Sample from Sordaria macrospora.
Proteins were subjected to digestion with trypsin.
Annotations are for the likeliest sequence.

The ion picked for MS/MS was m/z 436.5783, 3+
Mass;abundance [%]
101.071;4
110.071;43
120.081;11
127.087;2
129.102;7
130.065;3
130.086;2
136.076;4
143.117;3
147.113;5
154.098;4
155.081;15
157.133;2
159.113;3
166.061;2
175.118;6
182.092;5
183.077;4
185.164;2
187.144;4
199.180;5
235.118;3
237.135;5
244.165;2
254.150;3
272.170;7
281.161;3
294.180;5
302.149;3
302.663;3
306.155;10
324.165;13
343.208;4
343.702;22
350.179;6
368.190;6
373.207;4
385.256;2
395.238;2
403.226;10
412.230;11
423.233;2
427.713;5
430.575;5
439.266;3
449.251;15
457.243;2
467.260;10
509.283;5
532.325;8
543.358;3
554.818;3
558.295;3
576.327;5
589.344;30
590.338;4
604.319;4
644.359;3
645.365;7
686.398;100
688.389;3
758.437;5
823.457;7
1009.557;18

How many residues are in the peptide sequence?
Residue count: 12.

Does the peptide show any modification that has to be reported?
No modification to report.

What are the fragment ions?
101.071 a1
110.071 imm(H)
120.081 imm(F)
127.087 internal PG-CO
155.081 internal PG
175.118 y1
182.092 b2-H2O
183.077 b2-NH3
235.118 internal HP
237.135 internal VH
272.170 y2
281.161 b3-H2O
302.149 internal PGF
302.663 b6-H2O^2
306.155 internal SVH-H2O
324.165 internal SVH
343.702 y6^2
368.190 b4-H2O
385.256 y3
412.230 y7^2
423.233 internal VSVH
430.575 precursor-H2O^3
467.260 b5-H2O
532.325 y4
554.818 y10^2
558.295 b11-H2O^2
589.344 y5
590.338 y11^2
604.319 b6-H2O
686.398 y6
823.457 y7
1009.557 y9

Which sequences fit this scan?
QAVSVHPGFLPR (0.99)

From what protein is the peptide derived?
Aminoglycoside phosphotransferase domain-containing protein (SMACR_00446, A0A8S8ZSL1), residues 268 to 279.

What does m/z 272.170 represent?
What appears at m/z 272.170 is y2, namely the last 2 residues (PR), charge 1+.

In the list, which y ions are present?
y1, y2, y3, y4, y5, y6, y7, y9, y10 and y11.

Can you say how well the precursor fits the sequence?
The expected m/z is 436.5788, making the error -1.2 ppm.